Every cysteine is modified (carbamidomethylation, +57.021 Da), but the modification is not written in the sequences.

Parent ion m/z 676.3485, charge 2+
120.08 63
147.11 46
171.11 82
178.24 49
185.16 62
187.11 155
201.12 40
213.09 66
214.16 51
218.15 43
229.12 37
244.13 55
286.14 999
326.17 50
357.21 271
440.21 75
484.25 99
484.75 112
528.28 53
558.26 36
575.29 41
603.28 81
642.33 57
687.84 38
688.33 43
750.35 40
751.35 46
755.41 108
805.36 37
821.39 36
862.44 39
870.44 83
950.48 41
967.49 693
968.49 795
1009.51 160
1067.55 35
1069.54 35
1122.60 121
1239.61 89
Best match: LGDVPDLNYFAK
Reliability: secure, 99%
Modifications: none
Error: +0.4 ppm
Organism: Caenorhabditis elegans
Observed mass: 1350.682 Da
Marked peaks:
- 286.14: b3
- 968.49: y8 iso1
- 967.49: y8
- 484.75: y8^2 iso1
- 755.41: y6
- 484.25: y8^2
- 870.44: y7
- 171.11: b2
- 603.28: internal PDLNY
- 440.21: internal PDLN
- 213.09: internal PD
- 120.08: immonium F
- 642.33: y5
- 528.28: y4
- 326.17: internal PDL
- 147.11: y1
- 218.15: y2
- 750.35: internal PDLNYF
- 201.12: y2-NH3
- 229.12: internal DL

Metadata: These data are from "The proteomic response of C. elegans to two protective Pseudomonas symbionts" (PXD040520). The sample was taken from Caenorhabditis elegans. Experimental condition: material: whole body; genotype: wild type; treatment: Pseudomonas lurida MYb11; time: 12 h post L4 (young adult); medium: peptone-free medium plates. The protein sample was treated with trypsin for digestion. MS/MS on Orbitrap Fusion Lumos, fragmentation by HCD.